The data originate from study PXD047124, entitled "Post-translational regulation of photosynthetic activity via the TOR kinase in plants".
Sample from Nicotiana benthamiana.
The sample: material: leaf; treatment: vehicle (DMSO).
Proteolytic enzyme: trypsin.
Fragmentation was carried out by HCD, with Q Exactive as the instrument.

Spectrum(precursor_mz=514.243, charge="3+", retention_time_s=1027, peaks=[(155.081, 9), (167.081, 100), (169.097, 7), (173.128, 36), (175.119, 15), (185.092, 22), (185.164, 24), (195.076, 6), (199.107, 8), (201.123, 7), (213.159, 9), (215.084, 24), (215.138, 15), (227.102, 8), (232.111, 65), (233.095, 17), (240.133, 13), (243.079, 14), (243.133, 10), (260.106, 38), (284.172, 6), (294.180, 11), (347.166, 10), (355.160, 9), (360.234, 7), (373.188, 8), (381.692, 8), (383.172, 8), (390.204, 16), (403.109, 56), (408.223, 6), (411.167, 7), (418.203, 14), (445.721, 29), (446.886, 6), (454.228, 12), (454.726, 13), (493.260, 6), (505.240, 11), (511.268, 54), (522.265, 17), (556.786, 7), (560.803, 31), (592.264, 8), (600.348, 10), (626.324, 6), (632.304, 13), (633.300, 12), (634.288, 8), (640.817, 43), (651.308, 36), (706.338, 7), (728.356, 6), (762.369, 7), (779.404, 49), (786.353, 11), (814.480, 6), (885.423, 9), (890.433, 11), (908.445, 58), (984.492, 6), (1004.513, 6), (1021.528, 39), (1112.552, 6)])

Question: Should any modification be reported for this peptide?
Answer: Yes, as follows: carbamidomethylation on C3.

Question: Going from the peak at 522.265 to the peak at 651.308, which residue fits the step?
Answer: The match is glutamate (E): gap 129.043, residue mass 129.043.

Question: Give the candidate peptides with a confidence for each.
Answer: EMC[Carbamidomethyl]VIEKENNFK
Estimated confidence: 0.99

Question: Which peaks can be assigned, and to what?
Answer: 232.111 [C[Carbamidomethyl]V-CO internal] | 908.445 [y7] | 403.109 [b3-H2O] | 511.268 [y8^2+] | 779.404 [y6] | 640.817 [y10^2+] | 1021.528 [y8] | 260.106 [C[Carbamidomethyl]V internal] | 651.308 [y5] | 560.803 [y9^2+] | 445.721 [y7-H2O^2+] | 185.164 [VI-CO internal] | 233.095 [a2] | 522.265 [y4] | 390.204 [y6^2+] | 215.138 [IE-CO internal] | 243.079 [b2-H2O] | 632.304 [y10-NH3^2+] | 454.726 [y7^2+] | 633.300 [y5-H2O] | 505.240 [y4-NH3] | 890.433 [y7-H2O] | 294.180 [y2] | 243.133 [IE internal] | 213.159 [VI internal] | 381.692 [y6-NH3^2+] | 373.188 [C[Carbamidomethyl]VI internal] | 762.369 [y6-NH3] | 706.338 [y11^2+] | 408.223 [y3]

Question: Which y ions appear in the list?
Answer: y2, y3, y4, y5, y6, y7, y8, y9, y10 and y11.